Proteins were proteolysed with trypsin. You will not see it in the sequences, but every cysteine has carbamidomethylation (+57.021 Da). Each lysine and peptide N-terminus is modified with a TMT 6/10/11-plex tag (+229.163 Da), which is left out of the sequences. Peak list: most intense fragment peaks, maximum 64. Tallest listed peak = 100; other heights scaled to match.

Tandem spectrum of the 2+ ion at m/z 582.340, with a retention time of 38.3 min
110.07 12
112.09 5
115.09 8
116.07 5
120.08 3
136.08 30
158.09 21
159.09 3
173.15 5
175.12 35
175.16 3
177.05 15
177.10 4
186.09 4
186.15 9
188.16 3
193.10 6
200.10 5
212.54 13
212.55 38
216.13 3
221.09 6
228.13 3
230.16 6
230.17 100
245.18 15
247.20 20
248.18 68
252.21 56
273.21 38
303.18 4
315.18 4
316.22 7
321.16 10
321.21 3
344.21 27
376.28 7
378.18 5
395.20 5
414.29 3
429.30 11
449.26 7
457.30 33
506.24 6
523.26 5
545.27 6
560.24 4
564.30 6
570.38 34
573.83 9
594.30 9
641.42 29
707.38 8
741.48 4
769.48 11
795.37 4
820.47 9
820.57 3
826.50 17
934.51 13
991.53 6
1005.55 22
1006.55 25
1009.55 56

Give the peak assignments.
R-NH3 immonium = 112.09 | Y immonium = 136.08 | y1-NH3 = 158.09 | y1 = 175.12 | intact tag = 230.17 | a1 = 316.22 | y2-NH3 = 321.16 | b1 = 344.21 | y3-NH3 = 378.18 | y3 = 395.20 | a2 = 429.30 | b2 = 457.30 | y4-NH3 = 506.24 | y4 = 523.26 | b3 = 570.38 | precursor-NH3²⁺ = 573.83 | y5 = 594.30 | b4 = 641.42 | y6 = 707.38 | a5 = 741.48 | b5 = 769.48 | y7 = 820.47 | b6 = 826.50

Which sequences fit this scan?
NLLAQGYR, probability 0.99

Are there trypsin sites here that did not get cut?
No.

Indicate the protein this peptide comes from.
Carboxysome assembly protein CcmM (ccmM, Q03513), residues 351 to 358 (shared; other genes: 1).

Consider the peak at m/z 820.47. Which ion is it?
m/z 820.47 = y7; the last 7 residues (LLAQGYR), charge 1+.

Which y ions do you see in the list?
y1, y3, y4, y5, y6 and y7.